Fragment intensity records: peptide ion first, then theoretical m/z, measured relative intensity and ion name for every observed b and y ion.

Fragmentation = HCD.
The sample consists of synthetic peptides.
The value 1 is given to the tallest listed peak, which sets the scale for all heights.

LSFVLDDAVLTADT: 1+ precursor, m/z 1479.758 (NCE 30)
(960.504 0.380) (b9)
(861.435 1.000) (b8)
(790.398 0.280) (b7)
(675.371 0.120) (b6)
(560.344 0.350) (b5)
(447.260 0.800) (b4)
(348.192 0.980) (b3)
(201.123 0.180) (b2)

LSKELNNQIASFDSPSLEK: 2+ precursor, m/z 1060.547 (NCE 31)
(1844.939 0.020) (b17)
(1791.876 0.080) (y16)
(1731.855 0.020) (b16)
(1662.833 0.160) (y15)
(1644.823 0.020) (b15)
(1549.749 0.280) (y14)
(1547.770 0.060) (b14)
(1460.738 0.140) (b13)
(1435.706 0.260) (y13)
(1345.711 0.030) (b12)
(1321.663 0.160) (y12)
(1198.643 0.040) (b11)
(1193.605 0.480) (y11)
(1111.611 0.140) (b10)
(1080.521 1.000) (y10)
(1040.573 0.160) (b9)
(1009.484 0.600) (y9)
(1004.005 0.110) (y18²⁺)
(987.494 0.030) (b18²⁺)
(960.489 0.230) (y17²⁺)
(927.489 0.170) (b8)
(922.452 0.240) (y8)
(866.431 0.030) (b16²⁺)
(799.431 0.120) (b7)
(775.383 0.300) (y7)
(774.389 0.030) (b14²⁺)
(718.357 0.010) (y13²⁺)
(685.388 0.160) (b6)
(660.356 0.910) (y6)
(573.324 0.870) (y5)
(571.345 0.330) (b5)
(556.309 0.020) (b10²⁺)
(505.245 0.010) (y9²⁺)
(476.271 0.110) (y4)
(458.261 0.620) (b4)
(389.239 0.180) (y3)
(329.218 0.150) (b3)
(276.155 0.230) (y2)
(201.123 0.050) (b2)
(147.113 0.150) (y1)

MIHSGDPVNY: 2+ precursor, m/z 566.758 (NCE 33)
(951.435 0.100) (b9)
(837.392 0.360) (b8)
(738.324 0.400) (b7)
(641.271 1.000) (b6)
(607.272 0.010) (y5)
(526.244 0.040) (b5)
(492.245 0.030) (y4)
(476.221 0.020) (b9²⁺)
(469.223 0.090) (b4)
(419.200 0.020) (b8²⁺)
(382.191 0.290) (b3)
(369.666 0.200) (b7²⁺)
(321.139 0.040) (b6²⁺)
(296.124 0.350) (y2)
(182.081 0.350) (y1)

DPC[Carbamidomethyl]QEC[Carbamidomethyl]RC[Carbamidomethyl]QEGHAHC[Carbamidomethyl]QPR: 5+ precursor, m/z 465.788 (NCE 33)
(768.357 0.500) (y6)
(704.949 0.080) (y16³⁺)
(697.320 0.670) (y5)
(690.288 0.080) (y11²⁺)
(651.606 0.070) (y15³⁺)
(608.919 0.320) (y14³⁺)
(565.905 0.360) (y13³⁺)
(560.261 0.870) (y4)
(546.244 0.220) (y9²⁺)
(512.562 0.140) (y12³⁺)
(481.722 0.470) (y8²⁺)
(453.212 0.260) (y7²⁺)
(400.230 0.240) (y3)
(384.682 0.280) (y6²⁺)
(373.118 0.120) (b3)
(349.164 0.430) (y5²⁺)
(321.484 0.140) (y8³⁺)
(302.477 0.060) (y7³⁺)
(280.634 0.200) (y4²⁺)
(272.172 1.000) (y2)
(213.087 0.140) (b2)
(175.119 0.310) (y1)

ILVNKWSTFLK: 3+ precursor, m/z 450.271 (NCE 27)
(1089.609 0.010) (b9)
(1023.562 0.090) (y8)
(909.519 0.110) (y7)
(781.424 0.300) (y6)
(618.361 0.790) (y10²⁺)
(595.345 0.200) (y5)
(561.819 1.000) (y9²⁺)
(545.308 0.010) (b9²⁺)
(512.285 0.420) (y8²⁺)
(508.313 0.060) (y4)
(455.263 0.150) (y7²⁺)
(407.265 0.040) (y3)
(260.197 0.070) (y2)
(227.175 0.270) (b2)
(147.113 0.140) (y1)

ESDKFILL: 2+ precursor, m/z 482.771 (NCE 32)
(833.440 0.118) (b7)
(720.356 0.662) (b6)
(607.272 0.397) (b5)
(460.204 0.177) (b4)
(245.186 0.603) (y2)
(132.102 1.000) (y1)

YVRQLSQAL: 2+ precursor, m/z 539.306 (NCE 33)
(946.510 0.350) (b8)
(914.542 0.050) (y8)
(875.473 1.000) (b7)
(815.473 0.280) (y7)
(747.415 0.470) (b6)
(660.383 0.460) (b5)
(547.299 0.210) (b4)
(473.759 0.060) (b8²⁺)
(438.240 0.070) (b7²⁺)
(419.240 0.150) (b3)
(374.211 0.120) (b6²⁺)
(330.695 0.070) (b5²⁺)
(263.139 0.080) (b2)
(203.139 0.520) (y2)
(132.102 0.520) (y1)

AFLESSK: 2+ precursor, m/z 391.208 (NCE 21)
(710.372 0.100) (y6)
(563.304 1.000) (y5)
(450.219 0.180) (y4)
(355.690 0.100) (y6²⁺)
(332.197 0.030) (b3)
(321.177 0.070) (y3)
(282.155 0.030) (y5²⁺)
(234.145 0.010) (y2)
(219.113 0.310) (b2)

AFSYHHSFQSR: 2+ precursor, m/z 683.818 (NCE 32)
(1148.523 0.100) (y9)
(1061.491 0.100) (y8)
(898.428 0.438) (y7)
(761.369 1.000) (y6)
(743.326 0.175) (b6)
(648.299 0.112) (y10²⁺)
(624.310 0.587) (y5)
(606.267 0.262) (b5)
(574.765 0.325) (y9²⁺)
(537.278 0.100) (y4)
(531.249 0.137) (y8²⁺)
(449.718 0.375) (y7²⁺)
(381.188 0.100) (y6²⁺)
(306.145 0.225) (b3)
(262.151 0.137) (y2)
(219.113 0.225) (b2)
(175.119 0.150) (y1)

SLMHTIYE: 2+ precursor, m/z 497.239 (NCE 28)
(846.418 0.280) (b7)
(683.354 0.630) (b6)
(662.314 0.030) (y5)
(570.270 0.460) (b5)
(525.255 0.040) (y4)
(469.223 0.120) (b4)
(311.124 0.850) (y2)
(201.123 0.150) (b2)
(148.060 1.000) (y1)